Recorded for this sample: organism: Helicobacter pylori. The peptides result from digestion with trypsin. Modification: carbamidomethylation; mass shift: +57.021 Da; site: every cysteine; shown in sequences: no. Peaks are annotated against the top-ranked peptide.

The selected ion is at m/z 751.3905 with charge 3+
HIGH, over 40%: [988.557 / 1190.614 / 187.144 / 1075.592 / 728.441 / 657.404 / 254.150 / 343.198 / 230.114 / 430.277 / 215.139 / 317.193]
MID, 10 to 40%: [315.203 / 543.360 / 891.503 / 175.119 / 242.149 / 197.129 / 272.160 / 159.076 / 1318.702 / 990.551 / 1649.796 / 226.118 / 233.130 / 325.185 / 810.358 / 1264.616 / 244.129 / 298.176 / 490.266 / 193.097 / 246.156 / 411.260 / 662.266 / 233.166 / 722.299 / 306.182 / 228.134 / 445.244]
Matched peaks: 175.119: y1 | 246.156: y2 | 317.193: y3 | 430.277: y4 | 543.360: y5 | 657.404: y6 | 728.441: y7 | 891.503: y8 | 988.557: y9 | 1075.592: y10 | 1190.614: y11 | 1318.702: y12 | 215.139: b2 | 272.160: b3 | 343.198: b4 | 197.129: b2-H2O | 254.150: b3-H2O | 325.185: b4-H2O | 187.144: a2 | 315.203: a4 | 159.076: internal TG | 228.134: internal NL | 230.114: internal TGA | 242.149: internal GAL | 244.129: internal DK
Top candidate: LTGALFSEDKDSPYANLIAAR (confidence 0.99)
Mods: none | Chemical formula: C100H158N26O33 | Calculated mass: 2251.1485 Da | Error: +0.5 ppm | Matched intensity: 85% | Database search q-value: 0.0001